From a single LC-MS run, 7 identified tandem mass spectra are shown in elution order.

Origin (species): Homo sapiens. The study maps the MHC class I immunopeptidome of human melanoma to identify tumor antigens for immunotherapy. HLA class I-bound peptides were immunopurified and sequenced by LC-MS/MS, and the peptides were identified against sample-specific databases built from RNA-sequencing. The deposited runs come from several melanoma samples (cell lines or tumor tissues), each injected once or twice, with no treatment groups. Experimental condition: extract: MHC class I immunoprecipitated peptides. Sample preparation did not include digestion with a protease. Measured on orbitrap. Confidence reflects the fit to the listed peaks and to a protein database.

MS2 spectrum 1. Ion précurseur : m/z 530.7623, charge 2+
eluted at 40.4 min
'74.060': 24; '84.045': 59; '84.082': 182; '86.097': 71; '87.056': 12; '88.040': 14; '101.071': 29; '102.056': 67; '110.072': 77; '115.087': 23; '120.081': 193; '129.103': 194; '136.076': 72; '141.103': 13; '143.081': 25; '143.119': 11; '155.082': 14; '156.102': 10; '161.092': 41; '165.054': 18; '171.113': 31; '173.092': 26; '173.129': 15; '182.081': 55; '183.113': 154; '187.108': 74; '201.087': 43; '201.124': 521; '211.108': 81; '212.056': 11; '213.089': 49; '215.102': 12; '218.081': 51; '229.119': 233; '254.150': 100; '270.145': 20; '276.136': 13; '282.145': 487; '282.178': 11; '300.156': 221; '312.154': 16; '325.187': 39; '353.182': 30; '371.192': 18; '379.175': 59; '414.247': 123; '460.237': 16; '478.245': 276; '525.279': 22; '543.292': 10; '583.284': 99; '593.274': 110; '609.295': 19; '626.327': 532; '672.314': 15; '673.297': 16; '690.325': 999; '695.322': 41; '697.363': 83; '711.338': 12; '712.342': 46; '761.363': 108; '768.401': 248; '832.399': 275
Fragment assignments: 84.05 imm. E-18; 88.04 imm. D; 102.06 a_1; 115.09 internal AA-28; 143.08 internal AA; 143.12 internal VA-28; 171.11 internal VA; 187.11 internal DV-28; 201.12 a_2; 211.11 b_2-18; 213.09 internal PD; 215.10 internal DV; 229.12 b_2; 282.15 b_3-18; 300.16 b_3; 312.15 internal PDV; 353.18 b_4-18; 371.19 b_4; 379.18 y_3; 414.25 y_4-64; 460.24 y_4-18; 478.25 y_4; 525.28 internal PDVGR; 593.27 y_5; 626.33 y_6-64; 672.31 y_6-18; 673.30 y_6-17; 690.33 y_6; 697.36 y_7-64; 761.36 y_7; 768.40 y_8-64; 832.40 y_8
Assignment: EVAAPDVGRM(ox)
Conf.: near certain
Formula: C43H73N13O16S | Error: +7.7 ppm

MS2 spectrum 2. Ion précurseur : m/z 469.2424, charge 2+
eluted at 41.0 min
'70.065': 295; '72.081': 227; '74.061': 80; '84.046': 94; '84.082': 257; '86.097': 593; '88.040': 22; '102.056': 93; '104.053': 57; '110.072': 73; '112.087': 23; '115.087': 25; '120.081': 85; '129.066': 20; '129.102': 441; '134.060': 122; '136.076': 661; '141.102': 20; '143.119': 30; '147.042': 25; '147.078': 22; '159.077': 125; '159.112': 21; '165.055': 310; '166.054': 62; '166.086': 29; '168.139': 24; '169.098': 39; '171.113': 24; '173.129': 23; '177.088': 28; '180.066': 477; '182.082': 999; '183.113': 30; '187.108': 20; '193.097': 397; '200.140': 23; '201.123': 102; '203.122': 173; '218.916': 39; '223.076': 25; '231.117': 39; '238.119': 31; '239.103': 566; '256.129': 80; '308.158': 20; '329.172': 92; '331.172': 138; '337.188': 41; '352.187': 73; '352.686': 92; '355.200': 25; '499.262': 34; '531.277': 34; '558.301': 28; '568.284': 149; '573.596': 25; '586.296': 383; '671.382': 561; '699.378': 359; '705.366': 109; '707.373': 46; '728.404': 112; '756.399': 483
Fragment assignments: 70.07 imm. P; 86.10 imm. L/I; 112.09 imm. R-17; 136.08 imm. Y; 141.10 internal PA-28; 143.12 internal LG-28; 147.08 a_2; 159.08 internal AS; 169.10 internal PA; 171.11 internal LG; 173.13 internal SL-28; 182.08 y_1; 183.11 internal SL-18; 201.12 internal SL; 238.12 internal PAS-18; 239.10 y_2; 256.13 internal PAS; 331.17 b_3; 352.19 y_3; 499.26 b_5; 558.30 a_6; 568.28 b_6-18; 586.30 b_6; 671.38 a_7; 699.38 b_7; 728.40 a_8; 756.40 b_8
Assignment: SSRPASLGY
Conf.: near certain
Formula: C40H64N12O14 | Error: +4.0 ppm

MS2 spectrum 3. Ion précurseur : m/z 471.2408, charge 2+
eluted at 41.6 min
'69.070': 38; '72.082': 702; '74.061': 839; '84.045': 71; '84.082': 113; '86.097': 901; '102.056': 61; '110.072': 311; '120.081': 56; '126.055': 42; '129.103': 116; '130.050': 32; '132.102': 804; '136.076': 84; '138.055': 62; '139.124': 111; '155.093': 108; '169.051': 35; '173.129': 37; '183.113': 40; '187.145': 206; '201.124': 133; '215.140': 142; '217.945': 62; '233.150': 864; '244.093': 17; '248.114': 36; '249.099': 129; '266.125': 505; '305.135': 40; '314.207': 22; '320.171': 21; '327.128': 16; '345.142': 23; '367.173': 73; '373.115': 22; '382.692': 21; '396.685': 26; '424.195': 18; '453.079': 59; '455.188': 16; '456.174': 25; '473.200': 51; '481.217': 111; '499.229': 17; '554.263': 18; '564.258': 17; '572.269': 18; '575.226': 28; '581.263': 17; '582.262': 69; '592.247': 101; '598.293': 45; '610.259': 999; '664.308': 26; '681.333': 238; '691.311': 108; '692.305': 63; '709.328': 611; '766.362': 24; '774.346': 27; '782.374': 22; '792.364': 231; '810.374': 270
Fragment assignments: 72.08 imm. V; 74.06 imm. T; 84.05 imm. E-18; 86.10 imm. L/I; 102.06 imm. E; 110.07 imm. H; 132.10 y_1; 173.13 internal VT-28; 183.11 internal VT-18; 201.12 internal VT; 215.14 y_2-18; 233.15 y_2; 244.09 internal GGE; 248.11 b_2-18; 249.10 b_2-17; 266.13 b_2; 314.21 y_3-18; 345.14 internal TGGE; 367.17 b_3; 396.69 b_8-18(2+); 424.20 b_4; 481.22 b_5; 582.26 a_6; 592.25 b_6-18; 610.26 b_6; 681.33 a_7; 691.31 b_7-18; 692.31 b_7-17; 709.33 b_7; 792.36 b_8-18; 810.37 b_8
Assignment: HQTGGEVTI
Conf.: near certain
Formula: C39H64N12O15 | Error: +6.0 ppm

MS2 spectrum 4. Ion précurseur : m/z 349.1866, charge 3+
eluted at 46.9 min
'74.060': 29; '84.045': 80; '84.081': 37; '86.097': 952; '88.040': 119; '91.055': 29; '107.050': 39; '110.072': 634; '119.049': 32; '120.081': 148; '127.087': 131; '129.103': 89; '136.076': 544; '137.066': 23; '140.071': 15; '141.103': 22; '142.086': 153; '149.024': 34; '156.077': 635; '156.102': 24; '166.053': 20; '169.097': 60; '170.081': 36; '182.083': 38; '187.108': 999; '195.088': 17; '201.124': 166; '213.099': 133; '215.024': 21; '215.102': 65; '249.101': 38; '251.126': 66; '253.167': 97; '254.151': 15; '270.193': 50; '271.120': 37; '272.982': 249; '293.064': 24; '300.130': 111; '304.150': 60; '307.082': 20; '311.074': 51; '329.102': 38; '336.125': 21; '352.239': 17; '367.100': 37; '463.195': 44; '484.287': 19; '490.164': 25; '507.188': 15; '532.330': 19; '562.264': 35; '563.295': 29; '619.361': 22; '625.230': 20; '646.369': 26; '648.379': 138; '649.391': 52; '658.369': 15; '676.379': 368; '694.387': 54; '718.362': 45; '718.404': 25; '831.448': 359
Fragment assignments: 86.10 imm. L/I; 88.04 a_1; 110.07 imm. H; 136.08 imm. Y; 156.08 y_1; 187.11 a_2; 195.09 y_2-18; 213.10 y_2; 215.10 b_2; 270.19 internal IR; 300.13 y_3; 463.20 y_4; 484.29 b_4; 562.26 y_5; 718.36 y_6; 831.45 y_7
Assignment: DVIRVYSGH
Conf.: near certain
Formula: C46H72N14O14 | Error: +2.6 ppm

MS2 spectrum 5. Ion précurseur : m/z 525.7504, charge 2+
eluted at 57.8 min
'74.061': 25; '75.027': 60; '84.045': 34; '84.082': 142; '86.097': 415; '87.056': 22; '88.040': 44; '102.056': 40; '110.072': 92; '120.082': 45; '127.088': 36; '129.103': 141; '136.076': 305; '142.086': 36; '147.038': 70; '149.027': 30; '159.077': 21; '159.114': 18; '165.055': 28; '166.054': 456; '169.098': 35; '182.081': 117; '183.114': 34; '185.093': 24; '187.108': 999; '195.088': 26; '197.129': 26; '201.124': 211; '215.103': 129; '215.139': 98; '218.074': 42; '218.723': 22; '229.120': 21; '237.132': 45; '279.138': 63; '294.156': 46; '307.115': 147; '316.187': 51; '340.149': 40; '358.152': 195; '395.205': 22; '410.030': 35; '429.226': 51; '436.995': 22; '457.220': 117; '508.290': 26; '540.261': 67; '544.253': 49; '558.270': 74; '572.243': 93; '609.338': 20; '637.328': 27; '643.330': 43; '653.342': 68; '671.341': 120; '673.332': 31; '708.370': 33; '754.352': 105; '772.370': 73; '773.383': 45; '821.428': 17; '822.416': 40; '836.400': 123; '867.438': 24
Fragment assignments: 74.06 imm. T; 86.10 imm. L/I; 88.04 a_1; 102.06 y_1-64; 110.07 imm. H; 136.08 imm. Y; 166.05 y_1; 183.11 internal VT-18; 187.11 a_2; 195.09 internal GH; 201.12 internal VT; 215.10 b_2; 215.14 y_2-64; 279.14 y_2; 294.16 internal GHV; 316.19 y_3-64; 358.15 internal YGH; 395.21 internal GHVT; 457.22 internal VYGH; 544.25 a_5; 572.24 b_5; 609.34 y_6-64; 673.33 y_6; 754.35 b_7-18; 772.37 b_7; 836.40 y_7; 867.44 b_8-18
Assignment: DVYGHVTLM(ox)
Conf.: near certain
Formula: C46H71N11O15S | Error: +1.0 ppm

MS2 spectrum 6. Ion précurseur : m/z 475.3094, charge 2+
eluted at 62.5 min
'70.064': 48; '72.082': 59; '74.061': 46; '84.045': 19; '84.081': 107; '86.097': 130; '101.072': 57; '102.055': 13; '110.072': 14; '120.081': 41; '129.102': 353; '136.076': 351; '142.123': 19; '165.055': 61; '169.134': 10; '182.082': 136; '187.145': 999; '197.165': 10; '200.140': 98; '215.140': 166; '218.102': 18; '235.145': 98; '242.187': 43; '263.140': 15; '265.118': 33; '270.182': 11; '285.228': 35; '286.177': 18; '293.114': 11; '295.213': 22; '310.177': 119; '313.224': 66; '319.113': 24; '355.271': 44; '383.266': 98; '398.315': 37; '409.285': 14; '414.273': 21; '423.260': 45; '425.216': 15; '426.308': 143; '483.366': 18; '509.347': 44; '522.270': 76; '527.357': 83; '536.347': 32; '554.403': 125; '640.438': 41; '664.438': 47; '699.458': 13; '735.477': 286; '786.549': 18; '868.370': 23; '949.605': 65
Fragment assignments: 74.06 a_1; 84.08 imm. K-17; 86.10 imm. L/I; 136.08 imm. Y; 182.08 y_1; 187.15 a_2; 200.14 internal AK; 215.14 b_2; 242.19 internal KL; 286.18 b_3; 310.18 y_2; 313.22 internal IAK; 355.27 internal KLI; 414.27 b_4; 423.26 y_3; 426.31 internal IAKL; 483.37 internal KLIK; 509.35 b_5-18; 527.36 b_5; 536.35 y_4; 640.44 b_6; 664.44 y_5; 735.48 y_6; 949.61 parent
Assignment: TIAKLIKY
Conf.: near certain
Formula: C46H80N10O11 | Error: +3.6 ppm

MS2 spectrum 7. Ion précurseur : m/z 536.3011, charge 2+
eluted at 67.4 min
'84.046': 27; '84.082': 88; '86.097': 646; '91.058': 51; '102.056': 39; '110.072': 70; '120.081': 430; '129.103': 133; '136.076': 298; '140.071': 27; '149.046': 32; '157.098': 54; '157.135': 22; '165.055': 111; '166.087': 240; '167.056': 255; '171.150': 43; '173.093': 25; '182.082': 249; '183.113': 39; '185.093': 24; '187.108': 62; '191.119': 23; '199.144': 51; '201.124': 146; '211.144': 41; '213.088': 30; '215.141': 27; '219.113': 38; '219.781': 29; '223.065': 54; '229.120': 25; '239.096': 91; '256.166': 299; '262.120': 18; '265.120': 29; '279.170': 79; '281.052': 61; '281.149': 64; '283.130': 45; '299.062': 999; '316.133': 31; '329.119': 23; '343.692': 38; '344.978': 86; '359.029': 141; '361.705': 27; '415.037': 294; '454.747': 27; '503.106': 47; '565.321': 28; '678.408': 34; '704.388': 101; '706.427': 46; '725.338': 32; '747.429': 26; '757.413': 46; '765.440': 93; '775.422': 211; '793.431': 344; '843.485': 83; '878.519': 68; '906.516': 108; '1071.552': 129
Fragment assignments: 84.05 imm. E-18; 86.10 imm. L/I; 102.06 a_1; 110.07 imm. H; 120.08 imm. F; 166.09 y_1; 201.12 a_2; 229.12 b_2; 279.17 y_2; 361.71 b_6(2+); 704.39 b_6-18; 706.43 y_6; 765.44 a_7; 775.42 b_7-18; 793.43 b_7; 843.49 y_7; 878.52 a_8; 906.52 b_8
Assignment: EVHRLSALF
Conf.: near certain
Formula: C49H78N14O13 | Error: +0.3 ppm